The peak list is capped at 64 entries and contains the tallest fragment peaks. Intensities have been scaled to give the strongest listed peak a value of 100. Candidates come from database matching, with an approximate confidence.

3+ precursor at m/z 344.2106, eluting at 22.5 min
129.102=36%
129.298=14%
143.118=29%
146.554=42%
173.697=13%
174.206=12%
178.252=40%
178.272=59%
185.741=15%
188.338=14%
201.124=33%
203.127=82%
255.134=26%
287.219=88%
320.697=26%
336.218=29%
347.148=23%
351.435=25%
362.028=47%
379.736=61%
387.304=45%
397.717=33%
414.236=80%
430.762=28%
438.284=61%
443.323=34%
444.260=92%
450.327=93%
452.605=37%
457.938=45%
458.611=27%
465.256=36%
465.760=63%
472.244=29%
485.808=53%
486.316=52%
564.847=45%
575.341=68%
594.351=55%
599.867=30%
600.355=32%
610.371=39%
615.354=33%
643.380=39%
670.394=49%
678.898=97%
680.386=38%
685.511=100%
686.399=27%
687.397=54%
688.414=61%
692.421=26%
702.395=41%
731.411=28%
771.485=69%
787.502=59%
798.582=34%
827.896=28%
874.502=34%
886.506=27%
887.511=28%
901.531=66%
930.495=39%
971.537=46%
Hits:
* AVLHHLVNK | 0.99
Molecular formula: C47H79N15O11
Theoretical neutral mass: 1029.6083 Da
Matched intensity: 17%
Backbone bonds with an ion: 6 of 8
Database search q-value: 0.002
Protein match: Chromosome alignment-maintaining phosphoprotein 1 (CHAMP1, Q96JM3)
Protein positions: 723-731
Neutral mass: 1029.610 Da
Residues whose order the peaks leave open: A1-V2, L6-V7
Fragment annotation: 129.10 is y1-H2O | 143.12 is a2 | 430.76 is y7++ | 438.28 is c4 | 575.34 is c5 | 594.35 is z5 | 610.37 is y5 | 731.41 is z6 | 787.50 is c7 | 901.53 is c8

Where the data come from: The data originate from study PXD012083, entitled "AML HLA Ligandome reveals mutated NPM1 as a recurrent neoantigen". The sample analysed here came from Homo sapiens. Recorded for this sample: clinical group: acute myeloid leukemia; extract: HLA-bound peptides (immunoprecipitation). Digestion: none; peptides measured without protease treatment. Fragmentation = EThcD.